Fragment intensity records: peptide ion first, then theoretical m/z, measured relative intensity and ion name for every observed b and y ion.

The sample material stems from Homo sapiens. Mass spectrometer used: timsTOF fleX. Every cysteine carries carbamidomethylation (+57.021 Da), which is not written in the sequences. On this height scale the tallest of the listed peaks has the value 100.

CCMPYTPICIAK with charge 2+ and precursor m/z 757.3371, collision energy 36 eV
701.40	20	y6
910.33	24	b7
965.51	13	y8
1023.41	5	b8
1062.57	100	y9
1193.61	5	y10

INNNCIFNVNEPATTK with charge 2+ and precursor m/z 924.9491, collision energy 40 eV
876.40	72	b7
973.49	18	y9
1089.51	72	b9
1120.56	82	y10
1233.65	100	y11
1332.60	23	b11

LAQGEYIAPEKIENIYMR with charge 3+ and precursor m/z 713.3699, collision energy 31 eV
825.39	8	y6
884.95	56	y14++
913.46	37	y15++
938.48	40	y7
977.49	100	y16++
1013.01	39	y17++
1066.57	20	y8

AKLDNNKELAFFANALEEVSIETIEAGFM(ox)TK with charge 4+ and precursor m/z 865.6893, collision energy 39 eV
799.37	49	y7
850.41	48	y15++
880.97	78	b16++
912.45	41	y8
913.47	39	b8
945.49	43	b17++
1010.01	100	b18++
1013.50	67	y9
1026.56	22	b9
1059.55	52	b19++
1103.06	46	b20++
1159.60	42	b21++

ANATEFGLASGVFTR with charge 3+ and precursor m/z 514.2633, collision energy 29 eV
666.36	17	y6
875.43	44	b9
907.50	100	y9
1054.57	33	y10

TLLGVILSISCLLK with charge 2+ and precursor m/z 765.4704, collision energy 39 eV
820.46	54	y7
910.60	48	b9
933.54	100	y8
997.63	74	b10
1046.63	46	y9
1145.70	76	y10
1202.72	26	y11

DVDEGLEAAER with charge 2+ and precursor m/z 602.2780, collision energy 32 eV
629.28	48	b6
829.36	62	b8
874.43	56	y8
989.45	100	y9
1088.52	52	y10

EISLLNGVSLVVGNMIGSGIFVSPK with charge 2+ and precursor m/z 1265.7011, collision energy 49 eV
891.49	93	y9
913.50	49	b9
1004.58	100	y10
1026.58	74	b10
1125.65	96	b11

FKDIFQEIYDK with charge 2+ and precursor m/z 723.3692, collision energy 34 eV
908.45	100	b7
942.46	51	y7
1021.54	58	b8
1055.54	29	y8
1170.57	74	y9
1184.60	6	b9